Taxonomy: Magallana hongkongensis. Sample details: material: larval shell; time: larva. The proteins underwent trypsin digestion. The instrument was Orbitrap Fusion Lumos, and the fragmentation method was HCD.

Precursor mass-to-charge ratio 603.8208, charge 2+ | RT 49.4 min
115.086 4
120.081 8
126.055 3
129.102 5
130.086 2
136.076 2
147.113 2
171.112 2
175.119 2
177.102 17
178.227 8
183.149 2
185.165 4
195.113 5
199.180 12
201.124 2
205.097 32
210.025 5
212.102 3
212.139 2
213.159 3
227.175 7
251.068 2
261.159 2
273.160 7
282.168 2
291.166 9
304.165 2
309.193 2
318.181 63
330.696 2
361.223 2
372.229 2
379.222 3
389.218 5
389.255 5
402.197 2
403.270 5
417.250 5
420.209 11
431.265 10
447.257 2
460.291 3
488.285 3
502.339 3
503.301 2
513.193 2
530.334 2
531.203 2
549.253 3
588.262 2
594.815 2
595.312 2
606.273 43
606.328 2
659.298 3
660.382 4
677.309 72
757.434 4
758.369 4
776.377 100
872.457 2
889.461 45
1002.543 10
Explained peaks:
| m/z | ion |
|---|---|
| 147.113 | y1 |
| 291.166 | y3 |
| 420.209 | y4 |
| 549.253 | y5 |
| 606.273 | y6 |
| 677.309 | y7 |
| 776.377 | y8 |
| 889.461 | y9 |
| 1002.543 | y10 |
| 205.097 | b2 |
| 318.181 | b3 |
| 431.265 | b4 |
| 530.334 | b5 |
| 129.102 | y1-H2O |
| 130.086 | y1-NH3 |
| 402.197 | y4-H2O |
| 588.262 | y6-H2O |
| 659.298 | y7-H2O |
| 758.369 | y8-H2O |
| 177.102 | a2 |
| 403.270 | a4 |
| 502.339 | a5 |
| 594.815 | prec-H2O++ |
| 595.312 | prec-NH3++ |
| 171.112 | internal-VA |
| 185.165 | internal-IV-CO |
| 199.180 | internal-LI-CO |
| 213.159 | internal-IV |
| 227.175 | internal-LI |
| 261.159 | internal-FL |
| 120.081 | immonium F |
Best hit: GFLIVAGEEGSK - 99%
Formula: C54H87N13O18 | Calculated monoisotopic mass: 1205.6292 Da | Matched intensity: 82% | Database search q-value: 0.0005 | Residues whose order the peaks leave open: G1-F2, G10-S11